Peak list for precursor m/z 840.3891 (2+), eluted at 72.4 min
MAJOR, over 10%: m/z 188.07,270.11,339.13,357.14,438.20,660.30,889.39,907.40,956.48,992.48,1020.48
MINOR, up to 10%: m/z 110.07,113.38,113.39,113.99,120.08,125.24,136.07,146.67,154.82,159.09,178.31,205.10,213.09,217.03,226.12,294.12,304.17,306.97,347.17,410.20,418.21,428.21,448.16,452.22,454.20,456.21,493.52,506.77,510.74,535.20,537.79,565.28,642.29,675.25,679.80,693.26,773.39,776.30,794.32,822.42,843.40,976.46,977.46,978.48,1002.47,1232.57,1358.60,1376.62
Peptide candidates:
1) M[+15.9949]YHSSATLLPDGSVW, 0.70
2) MYH[+15.9949]SSATLLPDGSVW, 0.30
These differ only in where the modification sits.
Measured neutral mass: 1678.764 Da
Peak assignments under the best match:
ion	m/z
y1	205.10
y2	304.17
y6	660.30
y7	773.39
b3	448.16
b4	535.20
b6	693.26
b7	794.32
b8	907.40
b8²⁺	454.20
b9	1020.48
b9²⁺	510.74
b11	1232.57
b13	1376.62
y6-H2O	642.29
b6-H2O	675.25
b7-H2O	776.30
b8-CH4SO	843.40
b8-H2O	889.39
b9-CH4SO	956.48
b9-H2O	1002.47
b13-H2O	1358.60
b13-H2O²⁺	679.80
a9	992.48
int PD	213.09
int PDG	270.11
int PDGS	357.14
int PDGSV	456.21
imm. H	110.07
imm. Y	136.07
imm. W	159.09

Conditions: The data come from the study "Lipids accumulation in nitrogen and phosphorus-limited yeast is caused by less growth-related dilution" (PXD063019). Species in the dataset: Yarrowia lipolytica and Rhodotorula toruloides. Recorded for this sample: strain: IFO0880; material: cells; method: label-free data-dependent acquisition, Orbitrap Fusion Lumos. Digestion enzyme: trypsin. Method used for fragmentation: HCD.